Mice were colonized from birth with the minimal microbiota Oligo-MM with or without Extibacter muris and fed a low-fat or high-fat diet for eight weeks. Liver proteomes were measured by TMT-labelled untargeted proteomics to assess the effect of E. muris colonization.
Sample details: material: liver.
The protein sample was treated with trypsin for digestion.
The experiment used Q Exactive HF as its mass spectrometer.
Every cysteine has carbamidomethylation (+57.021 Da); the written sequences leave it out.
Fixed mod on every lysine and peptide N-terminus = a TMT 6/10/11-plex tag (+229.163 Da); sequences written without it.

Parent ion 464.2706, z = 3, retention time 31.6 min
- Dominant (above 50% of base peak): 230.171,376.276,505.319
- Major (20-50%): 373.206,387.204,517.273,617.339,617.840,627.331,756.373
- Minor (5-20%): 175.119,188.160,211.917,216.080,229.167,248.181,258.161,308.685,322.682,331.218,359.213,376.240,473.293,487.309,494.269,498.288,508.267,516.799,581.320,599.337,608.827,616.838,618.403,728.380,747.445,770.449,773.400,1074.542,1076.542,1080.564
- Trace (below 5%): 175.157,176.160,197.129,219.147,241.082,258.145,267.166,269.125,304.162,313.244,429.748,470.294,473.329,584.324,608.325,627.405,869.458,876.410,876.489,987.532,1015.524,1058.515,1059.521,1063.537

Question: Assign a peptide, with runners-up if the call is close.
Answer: EREEIEK
Assignment confidence: 0.90

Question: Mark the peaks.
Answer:
m/z 230.171: intact tag
m/z 258.161: b2 2+
m/z 322.682: b3 2+
m/z 331.218: a1
m/z 359.213: b1
m/z 376.276: y1
m/z 387.204: b4 2+
m/z 487.309: y2-H2O
m/z 498.288: b2-NH3
m/z 505.319: y2
m/z 508.267: b6 2+
m/z 516.799: y6 2+
m/z 618.403: y3
m/z 627.331: b3-NH3
m/z 747.445: y4
m/z 756.373: b4-NH3
m/z 773.400: b4
m/z 869.458: b5-NH3
m/z 876.489: y5
m/z 987.532: a6
m/z 1015.524: b6

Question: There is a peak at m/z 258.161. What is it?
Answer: The peak at m/z 258.161 comes from b2 2+, that is, the first 2 residues (ER), charge 2+.

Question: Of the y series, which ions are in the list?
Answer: y1, y2, y3, y4, y5 and y6.

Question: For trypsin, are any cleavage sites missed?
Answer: It contains 1, located after R2.